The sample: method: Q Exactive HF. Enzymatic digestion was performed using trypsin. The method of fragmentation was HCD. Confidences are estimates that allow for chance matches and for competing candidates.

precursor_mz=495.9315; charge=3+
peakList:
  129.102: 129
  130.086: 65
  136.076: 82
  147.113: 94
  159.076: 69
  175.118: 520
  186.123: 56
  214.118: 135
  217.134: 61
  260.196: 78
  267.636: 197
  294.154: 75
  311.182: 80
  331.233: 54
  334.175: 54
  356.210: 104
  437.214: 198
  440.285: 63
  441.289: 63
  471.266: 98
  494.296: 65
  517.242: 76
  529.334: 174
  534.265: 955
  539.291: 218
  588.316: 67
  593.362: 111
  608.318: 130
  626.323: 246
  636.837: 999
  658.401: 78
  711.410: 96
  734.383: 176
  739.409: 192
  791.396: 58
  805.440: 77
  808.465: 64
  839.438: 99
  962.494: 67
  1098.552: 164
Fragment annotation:
- 636.84: y11 2+
- 534.27: y4
- 175.12: y1
- 626.32: PGRIDS internal
- 539.29: PGRID internal
- 437.21: y3
- 267.64: y4 2+
- 734.38: y6
- 214.12: b3
- 839.44: b9
- 311.18: PGR internal
- 517.24: y4-NH3
- 962.49: y8
- 588.32: y10 2+
- 186.12: a3
Peptide call: GGVPGRIDSLPFDR
Probability: 0.99
Monoisotopic mass: 1484.7736 Da
Precursor error: -0.6 ppm
Bonds covered: 8 of 13
Observed mass: 1484.773 Da
Residues whose order the peaks leave open: G1-V3, G5-R6, I7-D8, F12-D13